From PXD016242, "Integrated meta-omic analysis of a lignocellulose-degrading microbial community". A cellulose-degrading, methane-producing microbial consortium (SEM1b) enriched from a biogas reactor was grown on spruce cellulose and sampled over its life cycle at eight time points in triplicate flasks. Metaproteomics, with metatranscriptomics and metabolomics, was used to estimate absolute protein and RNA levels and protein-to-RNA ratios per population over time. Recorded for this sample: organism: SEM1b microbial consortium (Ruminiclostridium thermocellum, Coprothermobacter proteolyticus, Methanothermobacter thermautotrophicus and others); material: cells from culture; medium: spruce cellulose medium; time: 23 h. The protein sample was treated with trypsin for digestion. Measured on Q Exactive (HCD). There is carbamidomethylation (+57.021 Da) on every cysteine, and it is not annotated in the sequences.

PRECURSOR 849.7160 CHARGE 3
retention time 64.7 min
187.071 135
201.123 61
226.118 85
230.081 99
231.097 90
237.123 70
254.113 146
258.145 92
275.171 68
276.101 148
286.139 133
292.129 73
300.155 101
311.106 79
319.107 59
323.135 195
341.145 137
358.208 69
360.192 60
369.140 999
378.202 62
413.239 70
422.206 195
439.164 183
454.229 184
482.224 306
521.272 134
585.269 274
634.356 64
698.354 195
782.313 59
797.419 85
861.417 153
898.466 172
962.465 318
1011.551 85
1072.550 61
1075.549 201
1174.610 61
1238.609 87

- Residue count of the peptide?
  Peptide length = 21 residues.

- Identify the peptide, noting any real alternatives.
  [Gln->pyro-Glu]-QAADLCTGAYM[Oxidation]QYITYLYM[Oxidation]QK
Conf.: high, 99%
Lower-ranked matches: -

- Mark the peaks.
  275.171 (y2), 422.206 (y3), 585.269 (y4), 698.354 (y5), 861.417 (y6), 962.465 (y7), 1075.549 (y8), 1238.609 (y9), 254.113 (b3), 369.140 (b4), 482.224 (b5), 258.145 (y2-NH3), 358.208 (y3-CH4SO), 521.272 (y4-CH4SO), 634.356 (y5-CH4SO), 797.419 (y6-CH4SO), 898.466 (y7-CH4SO), 1011.551 (y8-CH4SO), 1174.610 (y9-CH4SO), 782.313 (b8-H2O), 226.118 (a3), 341.145 (a4), 454.229 (a5), 187.071 (int AD), 276.101 (int M[Oxidation]Q), 292.129 (int QY), 300.155 (int ADL), 311.106 (int YM[Oxidation]), 319.107 (int CTG), 360.192 (int YIT-H2O), 378.202 (int YIT), 439.164 (int YM[Oxidation]Q)